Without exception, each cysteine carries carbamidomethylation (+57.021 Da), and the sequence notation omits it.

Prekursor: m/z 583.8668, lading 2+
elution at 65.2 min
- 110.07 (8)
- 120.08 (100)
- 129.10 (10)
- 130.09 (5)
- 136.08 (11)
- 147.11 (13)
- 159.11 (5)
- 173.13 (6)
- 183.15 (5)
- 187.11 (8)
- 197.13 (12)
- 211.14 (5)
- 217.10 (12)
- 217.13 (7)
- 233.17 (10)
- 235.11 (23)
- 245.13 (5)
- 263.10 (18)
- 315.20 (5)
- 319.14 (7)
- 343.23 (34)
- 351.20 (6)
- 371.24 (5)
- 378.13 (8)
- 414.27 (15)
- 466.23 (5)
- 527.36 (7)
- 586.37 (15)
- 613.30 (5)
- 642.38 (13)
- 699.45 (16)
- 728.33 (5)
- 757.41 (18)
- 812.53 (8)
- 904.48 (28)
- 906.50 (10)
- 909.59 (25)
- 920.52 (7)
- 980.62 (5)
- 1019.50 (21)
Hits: {"SVAPLLGAAIVR": "90%"}
Mods: none
Molecular formula: C53H95N15O14
Theoretical neutral mass: 1165.7183 Da
Mass error: +0.6 ppm
Explained intensity: 15%
Backbone bonds with an ion: 5 of 11
Measured neutral mass: 1165.719 Da
Peptide ends: one end was not made by the enzyme
Residues the ladder does not order: S1-V2, G7-R12
Identified fragments: y(9) (909.59), y(7) (699.45), y(6) (586.37), y(8) (812.53), b(2) (187.11), a(2) (159.11), y(10) (980.62)

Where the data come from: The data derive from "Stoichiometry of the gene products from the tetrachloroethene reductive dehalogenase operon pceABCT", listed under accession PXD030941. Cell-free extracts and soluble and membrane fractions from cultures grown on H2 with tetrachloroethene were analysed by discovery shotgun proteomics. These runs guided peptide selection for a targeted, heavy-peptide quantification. Digestion of the proteins employed trypsin. The measurements were made on Orbitrap Exploris 480.